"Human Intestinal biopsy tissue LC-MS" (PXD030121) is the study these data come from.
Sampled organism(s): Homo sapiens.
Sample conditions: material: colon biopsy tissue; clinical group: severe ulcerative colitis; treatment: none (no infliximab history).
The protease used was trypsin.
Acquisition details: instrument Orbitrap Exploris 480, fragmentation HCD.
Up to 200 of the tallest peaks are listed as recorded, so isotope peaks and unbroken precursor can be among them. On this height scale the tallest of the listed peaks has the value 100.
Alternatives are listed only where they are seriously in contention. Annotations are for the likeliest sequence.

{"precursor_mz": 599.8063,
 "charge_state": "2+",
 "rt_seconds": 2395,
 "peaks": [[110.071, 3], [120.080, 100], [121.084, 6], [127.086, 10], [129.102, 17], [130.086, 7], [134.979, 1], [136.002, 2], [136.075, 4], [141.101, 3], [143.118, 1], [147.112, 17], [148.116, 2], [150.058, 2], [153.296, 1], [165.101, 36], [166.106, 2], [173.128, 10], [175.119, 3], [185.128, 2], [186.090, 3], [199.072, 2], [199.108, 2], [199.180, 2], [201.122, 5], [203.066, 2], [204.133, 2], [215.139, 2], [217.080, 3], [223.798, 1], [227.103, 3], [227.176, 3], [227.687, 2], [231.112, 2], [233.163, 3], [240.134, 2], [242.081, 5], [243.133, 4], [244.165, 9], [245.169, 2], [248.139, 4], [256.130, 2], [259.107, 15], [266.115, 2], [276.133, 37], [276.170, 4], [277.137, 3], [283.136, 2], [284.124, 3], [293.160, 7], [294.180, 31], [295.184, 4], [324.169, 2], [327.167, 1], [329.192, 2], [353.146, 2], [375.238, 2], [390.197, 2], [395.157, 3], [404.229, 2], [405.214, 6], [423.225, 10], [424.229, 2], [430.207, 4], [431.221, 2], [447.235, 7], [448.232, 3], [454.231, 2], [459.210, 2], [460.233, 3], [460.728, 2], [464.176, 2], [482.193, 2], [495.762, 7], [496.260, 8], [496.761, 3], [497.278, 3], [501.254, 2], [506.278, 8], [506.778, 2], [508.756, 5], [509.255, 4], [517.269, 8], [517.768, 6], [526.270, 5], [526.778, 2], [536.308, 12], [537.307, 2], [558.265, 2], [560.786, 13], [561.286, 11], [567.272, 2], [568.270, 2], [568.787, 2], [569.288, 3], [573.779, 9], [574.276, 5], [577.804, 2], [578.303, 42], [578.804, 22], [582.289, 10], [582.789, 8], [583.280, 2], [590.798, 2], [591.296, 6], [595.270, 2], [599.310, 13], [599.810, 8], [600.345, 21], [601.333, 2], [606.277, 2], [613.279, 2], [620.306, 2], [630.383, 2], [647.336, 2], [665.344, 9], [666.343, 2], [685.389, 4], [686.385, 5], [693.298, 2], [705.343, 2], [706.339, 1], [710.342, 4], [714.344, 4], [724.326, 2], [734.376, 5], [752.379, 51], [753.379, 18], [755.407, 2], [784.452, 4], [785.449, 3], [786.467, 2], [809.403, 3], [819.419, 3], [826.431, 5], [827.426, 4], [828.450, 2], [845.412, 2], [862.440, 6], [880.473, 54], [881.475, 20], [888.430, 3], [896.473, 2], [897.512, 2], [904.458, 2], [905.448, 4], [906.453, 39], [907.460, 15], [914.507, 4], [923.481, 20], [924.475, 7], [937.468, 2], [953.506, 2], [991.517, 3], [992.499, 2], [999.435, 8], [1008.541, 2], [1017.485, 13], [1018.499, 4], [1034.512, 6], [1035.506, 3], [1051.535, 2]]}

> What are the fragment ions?
ion	m/z
y1+	147.11
y2+	294.18
y3+	423.23
y4+	536.31
y5+	665.34
y6+	752.38
y7+	923.48
y8+	1051.54
y8++	526.27
b2+	276.13
b3+	447.24
b7+	905.45
y1-H2O+	129.10
y1-NH3+	130.09
y2-H2O+	276.17
y3-H2O+	405.21
y5-H2O+	647.34
y5-H2O++	324.17
y6-H2O+	734.38
y7-NH3+	906.45
y8-NH3+	1034.51
y8-H2O++	517.27
b2-NH3+	259.11
b3-NH3+	430.21
a2+	248.14
precursor-H2O++	590.80
precursor-NH3++	591.30
precursor++	599.81
SE-H2O internal	199.07
EL-CO internal	215.14
SE internal	217.08
EL internal	243.13
SELE internal	459.21
imm F	120.08
imm F isotope	121.08
y1+ isotope	148.12
b2+ isotope	277.14
y2+ isotope	295.18
y3+ isotope	424.23
y8-H2O++ isotope	517.77
y4+ isotope	537.31
y5+ isotope	666.34
y6+ isotope	753.38
y7-NH3+ isotope	907.46

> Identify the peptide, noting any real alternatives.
{"FQK(carb)SELEFK": "90%"}

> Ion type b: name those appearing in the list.
b2, b3 and b7.